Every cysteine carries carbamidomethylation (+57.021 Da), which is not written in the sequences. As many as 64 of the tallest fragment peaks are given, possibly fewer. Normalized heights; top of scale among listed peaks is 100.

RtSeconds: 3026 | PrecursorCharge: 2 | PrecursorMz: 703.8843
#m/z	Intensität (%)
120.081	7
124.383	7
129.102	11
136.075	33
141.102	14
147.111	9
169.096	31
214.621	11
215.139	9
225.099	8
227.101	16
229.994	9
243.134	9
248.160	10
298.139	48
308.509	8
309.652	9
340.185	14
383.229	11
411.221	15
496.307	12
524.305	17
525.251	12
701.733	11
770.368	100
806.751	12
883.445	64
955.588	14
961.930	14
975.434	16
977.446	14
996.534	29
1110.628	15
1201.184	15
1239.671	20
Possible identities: {"APEILLGSTNYTK": "90%"}
PTMs: none | Calculated monoisotopic mass: 1405.7453 Da | Order not shown by the fragments: A1-P2, G7-N10
Fragment ions: y1-H2O+ at 129.102, imm(Y) at 136.075, a2+ at 141.102, y1+ at 147.111, b2+ at 169.096, int. EI-CO at 215.139, int. PE at 227.101, int. EI at 243.134, y2+ at 248.160, b3+ at 298.139, int. PEI at 340.185, a4+ at 383.229, b4+ at 411.221, a5+ at 496.307, b5+ at 524.305, y7+ at 770.368, y8+ at 883.445, b10+ at 996.534

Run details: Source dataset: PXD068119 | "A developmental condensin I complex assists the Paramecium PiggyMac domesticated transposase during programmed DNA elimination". Material from Paramecium tetraurelia was analysed. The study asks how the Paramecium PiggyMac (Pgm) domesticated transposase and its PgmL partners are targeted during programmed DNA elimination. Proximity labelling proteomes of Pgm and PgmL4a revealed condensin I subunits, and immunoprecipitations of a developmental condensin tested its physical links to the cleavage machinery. Proximity-labelled proteins separated in gel; plugs destained, reduced (DTT), alkylated (IAA), trypsin digested, ZipTip desalted; nano-LC C18 98-min gradient on Q Exactive Plus, positive mode, Top20 HCD DDA. Digestion of the proteins employed trypsin.